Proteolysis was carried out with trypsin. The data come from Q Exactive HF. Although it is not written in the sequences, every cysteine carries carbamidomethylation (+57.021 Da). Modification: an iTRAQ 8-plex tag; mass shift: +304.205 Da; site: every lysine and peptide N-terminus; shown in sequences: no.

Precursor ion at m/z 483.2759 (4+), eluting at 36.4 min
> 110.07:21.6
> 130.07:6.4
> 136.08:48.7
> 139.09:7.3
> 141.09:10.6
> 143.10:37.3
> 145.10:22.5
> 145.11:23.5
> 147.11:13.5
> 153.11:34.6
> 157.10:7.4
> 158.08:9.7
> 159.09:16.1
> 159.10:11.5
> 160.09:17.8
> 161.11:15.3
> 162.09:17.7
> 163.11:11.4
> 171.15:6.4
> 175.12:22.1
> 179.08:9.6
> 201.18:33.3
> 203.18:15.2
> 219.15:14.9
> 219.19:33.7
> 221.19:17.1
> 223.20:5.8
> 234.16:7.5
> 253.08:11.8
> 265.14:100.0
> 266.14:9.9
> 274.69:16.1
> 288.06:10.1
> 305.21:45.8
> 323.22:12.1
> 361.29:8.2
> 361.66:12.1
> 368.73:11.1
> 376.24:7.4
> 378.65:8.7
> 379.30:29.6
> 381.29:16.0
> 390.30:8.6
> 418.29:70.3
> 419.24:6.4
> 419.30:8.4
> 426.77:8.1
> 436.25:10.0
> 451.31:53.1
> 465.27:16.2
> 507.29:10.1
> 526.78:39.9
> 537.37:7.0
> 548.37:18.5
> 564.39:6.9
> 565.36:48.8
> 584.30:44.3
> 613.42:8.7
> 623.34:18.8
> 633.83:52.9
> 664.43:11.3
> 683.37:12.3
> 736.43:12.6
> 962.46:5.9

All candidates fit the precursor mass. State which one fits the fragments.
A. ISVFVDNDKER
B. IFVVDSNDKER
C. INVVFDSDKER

B, i.e. IFVVDSNDKER.

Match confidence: 0.99
What each peak is: 175.12 (y1+), 305.21 (intact tag), 368.73 (y3++), 390.30 (a1+), 418.29 (b1+), 526.78 (y6++), 537.37 (a2+), 565.36 (b2+), 584.30 (y7++), 633.83 (y8++), 664.43 (b3+), 683.37 (y9++)